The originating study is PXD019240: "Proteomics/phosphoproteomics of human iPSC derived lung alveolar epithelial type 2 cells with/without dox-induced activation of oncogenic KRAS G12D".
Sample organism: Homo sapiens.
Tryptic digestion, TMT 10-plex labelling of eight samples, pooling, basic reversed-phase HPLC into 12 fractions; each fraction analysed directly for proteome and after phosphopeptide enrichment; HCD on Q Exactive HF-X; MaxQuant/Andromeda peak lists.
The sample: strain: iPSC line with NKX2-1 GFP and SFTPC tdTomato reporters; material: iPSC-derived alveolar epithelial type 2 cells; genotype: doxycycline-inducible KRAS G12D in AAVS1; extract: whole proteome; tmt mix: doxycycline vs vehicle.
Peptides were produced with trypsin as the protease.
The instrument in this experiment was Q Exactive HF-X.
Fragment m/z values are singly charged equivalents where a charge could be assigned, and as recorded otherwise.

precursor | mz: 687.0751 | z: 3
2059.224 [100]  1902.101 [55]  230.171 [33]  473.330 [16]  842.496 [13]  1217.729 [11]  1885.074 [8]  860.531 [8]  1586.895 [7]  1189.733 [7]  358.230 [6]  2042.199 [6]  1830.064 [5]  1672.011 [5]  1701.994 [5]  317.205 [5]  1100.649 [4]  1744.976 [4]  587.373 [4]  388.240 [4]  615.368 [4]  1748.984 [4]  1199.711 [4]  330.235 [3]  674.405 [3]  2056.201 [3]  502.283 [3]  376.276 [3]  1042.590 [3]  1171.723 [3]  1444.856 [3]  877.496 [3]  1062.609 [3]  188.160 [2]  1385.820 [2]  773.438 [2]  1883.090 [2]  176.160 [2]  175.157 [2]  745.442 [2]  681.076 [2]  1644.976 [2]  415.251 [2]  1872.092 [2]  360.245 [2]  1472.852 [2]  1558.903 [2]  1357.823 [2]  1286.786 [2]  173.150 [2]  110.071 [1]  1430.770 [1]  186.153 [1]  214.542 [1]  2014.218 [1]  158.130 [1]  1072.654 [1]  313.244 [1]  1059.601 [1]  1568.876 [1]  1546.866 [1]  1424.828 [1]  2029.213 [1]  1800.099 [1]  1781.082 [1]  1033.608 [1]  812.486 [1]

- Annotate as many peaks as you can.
  376.276 (y1+ +K(+229.16)), 473.330 (y2+ +P), 587.373 (y3+ +N), 674.405 (y4+ +S), 745.442 (y5+ +A), 842.496 (y6+ +P), 1286.786 (y8+ +SK(+229.16)), 1444.856 (y10+ +AS), 1644.976 (y12+ +SL), 1701.994 (y13+ +G), 358.230 (b1+ +(+229.16)-Q), 415.251 (b2+ +G), 502.283 (b3+ +S), 615.368 (b4+ +L), 773.438 (b6+ +AS), 1217.729 (b8+ +SK(+229.16)), 1385.820 (b10+ +PA), 1472.852 (b11+ +S), 1586.895 (b12+ +N), 1199.711 (b8-H2O+), 1568.876 (b12-H2O+), 330.235 (a1+), 1189.733 (a8+), 1357.823 (a10+), 1558.903 (a12+), 681.076 (parent-H2O+++), 2059.224 (parent+), 230.171 (tag ion)

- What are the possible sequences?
  #1 (+229.16)-QGSLASSK(+229.16)PASNPK(+229.16) (99%)

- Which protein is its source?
  A-kinase anchor protein 11 (AKAP11, Q9UKA4), residues 1609 to 1622.